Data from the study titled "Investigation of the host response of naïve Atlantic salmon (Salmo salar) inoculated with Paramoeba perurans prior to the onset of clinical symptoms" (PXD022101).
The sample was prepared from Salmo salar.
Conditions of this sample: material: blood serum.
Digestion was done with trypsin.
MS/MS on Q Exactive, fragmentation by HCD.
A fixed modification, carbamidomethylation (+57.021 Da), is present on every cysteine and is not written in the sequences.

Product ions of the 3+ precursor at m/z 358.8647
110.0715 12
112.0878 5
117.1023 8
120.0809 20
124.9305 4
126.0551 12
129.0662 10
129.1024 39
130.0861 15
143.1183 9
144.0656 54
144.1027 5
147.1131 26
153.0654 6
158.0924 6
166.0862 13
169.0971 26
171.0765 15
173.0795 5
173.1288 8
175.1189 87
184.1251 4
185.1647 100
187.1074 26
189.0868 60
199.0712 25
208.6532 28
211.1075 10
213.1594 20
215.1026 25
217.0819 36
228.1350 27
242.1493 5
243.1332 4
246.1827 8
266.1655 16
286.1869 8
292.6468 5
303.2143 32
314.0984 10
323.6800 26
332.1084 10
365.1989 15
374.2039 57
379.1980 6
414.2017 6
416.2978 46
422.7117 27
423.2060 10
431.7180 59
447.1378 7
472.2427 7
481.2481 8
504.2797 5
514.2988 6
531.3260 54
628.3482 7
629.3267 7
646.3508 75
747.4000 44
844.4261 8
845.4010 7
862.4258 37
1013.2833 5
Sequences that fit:
1. IVDTDDLKR | 99%
Calculated monoisotopic mass: 1073.5717 Da
Precursor mass error: +0.5 ppm
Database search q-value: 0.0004
Precursor neutral mass: 1073.572 Da
Specificity: one end was not made by the enzyme
Identified fragments:
110.0715 12 unassigned
112.0878 5 imm(R-NH3)
117.1023 8 unassigned
120.0809 20 unassigned
124.9305 4 unassigned
126.0551 12 unassigned
129.0662 10 unassigned
129.1024 39 unassigned
130.0861 15 unassigned
143.1183 9 unassigned
144.0656 54 unassigned
144.1027 5 unassigned
147.1131 26 unassigned
153.0654 6 unassigned
158.0924 6 y1-NH3+
166.0862 13 unassigned
169.0971 26 unassigned
171.0765 15 unassigned
173.0795 5 unassigned
173.1288 8 unassigned
175.1189 87 y1+
184.1251 4 unassigned
185.1647 100 a2+
187.1074 26 int VD-CO
189.0868 60 int DT-CO
199.0712 25 int DT-H2O
208.6532 28 y3++
211.1075 10 unassigned
213.1594 20 b2+
215.1026 25 int VD
217.0819 36 int DT
228.1350 27 unassigned
242.1493 5 unassigned
243.1332 4 unassigned
246.1827 8 unassigned
266.1655 16 y4++
286.1869 8 y2-NH3+
292.6468 5 unassigned
303.2143 32 y2+
314.0984 10 int DTD-H2O
323.6800 26 y5++
332.1084 10 int DTD
365.1989 15 y6-H2O++
374.2039 57 y6++
379.1980 6 unassigned
414.2017 6 unassigned
416.2978 46 y3+
422.7117 27 y7-H2O++
423.2060 10 y7-NH3++
431.7180 59 y7++
447.1378 7 int DTDD
472.2427 7 y8-H2O++
481.2481 8 y8++
504.2797 5 unassigned
514.2988 6 y4-NH3+
531.3260 54 y4+
628.3482 7 y5-H2O+
629.3267 7 y5-NH3+
646.3508 75 y5+
747.4000 44 y6+
844.4261 8 unassigned
845.4010 7 y7-NH3+
862.4258 37 y7+
1013.2833 5 unassigned